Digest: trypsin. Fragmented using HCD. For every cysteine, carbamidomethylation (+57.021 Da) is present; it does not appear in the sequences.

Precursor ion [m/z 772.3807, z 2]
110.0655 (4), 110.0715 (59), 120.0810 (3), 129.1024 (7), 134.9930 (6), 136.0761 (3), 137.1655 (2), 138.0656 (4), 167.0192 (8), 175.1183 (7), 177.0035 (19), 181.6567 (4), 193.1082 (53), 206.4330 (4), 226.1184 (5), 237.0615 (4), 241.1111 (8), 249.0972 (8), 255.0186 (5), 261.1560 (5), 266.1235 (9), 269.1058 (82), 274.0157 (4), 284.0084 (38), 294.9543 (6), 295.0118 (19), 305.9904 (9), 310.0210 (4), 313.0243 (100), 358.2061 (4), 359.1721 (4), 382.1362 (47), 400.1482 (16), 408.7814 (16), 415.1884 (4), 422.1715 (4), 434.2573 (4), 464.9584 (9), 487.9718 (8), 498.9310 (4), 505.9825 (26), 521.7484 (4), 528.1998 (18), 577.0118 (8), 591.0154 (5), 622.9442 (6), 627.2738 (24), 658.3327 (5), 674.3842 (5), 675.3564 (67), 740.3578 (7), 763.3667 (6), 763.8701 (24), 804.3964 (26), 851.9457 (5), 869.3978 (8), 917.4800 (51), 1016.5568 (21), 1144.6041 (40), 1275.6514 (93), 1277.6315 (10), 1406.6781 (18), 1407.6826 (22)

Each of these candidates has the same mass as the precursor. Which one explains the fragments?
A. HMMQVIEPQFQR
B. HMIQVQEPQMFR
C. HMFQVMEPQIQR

Option A: HMMQVIEPQFQR. b and y ions matched to peaks: 14 for A, 4 for B and 4 for C.

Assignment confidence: near certain
What each peak is: 175.12 is y1; 675.36 is y5; 804.40 is y6; 917.48 is y7; 1016.56 is y8; 1144.60 is y9; 1275.65 is y10; 1406.68 is y11; 269.11 is b2; 400.15 is b3; 528.20 is b4; 627.27 is b5; 740.36 is b6; 869.40 is b7; 658.33 is y5-NH3; 382.14 is b3-H2O; 241.11 is a2; 763.37 is parent-H2O(2+); 763.87 is parent-NH3(2+); 226.12 is int PQ; 359.17 is int MQV; 110.07 is imm(H); 120.08 is imm(F); 1407.68 is y11+i